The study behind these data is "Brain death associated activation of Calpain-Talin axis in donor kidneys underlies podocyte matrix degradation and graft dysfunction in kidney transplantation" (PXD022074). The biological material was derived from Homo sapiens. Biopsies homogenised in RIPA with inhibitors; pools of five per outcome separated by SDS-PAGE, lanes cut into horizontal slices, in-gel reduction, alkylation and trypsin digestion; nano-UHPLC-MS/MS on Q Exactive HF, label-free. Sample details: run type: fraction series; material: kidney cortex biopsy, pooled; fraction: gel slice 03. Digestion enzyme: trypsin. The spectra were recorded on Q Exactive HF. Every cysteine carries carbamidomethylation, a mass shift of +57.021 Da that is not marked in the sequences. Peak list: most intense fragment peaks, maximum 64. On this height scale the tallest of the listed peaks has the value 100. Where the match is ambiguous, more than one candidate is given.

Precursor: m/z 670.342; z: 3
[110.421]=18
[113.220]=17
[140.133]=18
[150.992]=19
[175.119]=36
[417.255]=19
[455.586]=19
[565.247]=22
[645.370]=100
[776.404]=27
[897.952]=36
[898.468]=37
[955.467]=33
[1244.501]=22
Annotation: 645.37 y10(2+) | 175.12 y1 | 897.95 y14(2+) | 955.47 y15(2+) | 776.40 y12(2+)
ID: VDNEFDQRLLNTFLER (probable)
Mods: none; Molecular formula: C88H137N25O29; Theoretical neutral mass: 2008.0014 Da; Intensity explained: 55%; Bonds covered: 5 of 15; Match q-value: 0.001; Protein's organism: Homo sapiens; Neutral mass: 2008.004 Da; Stretches of unproven order: N3-E4, F5-D6, Q7-E15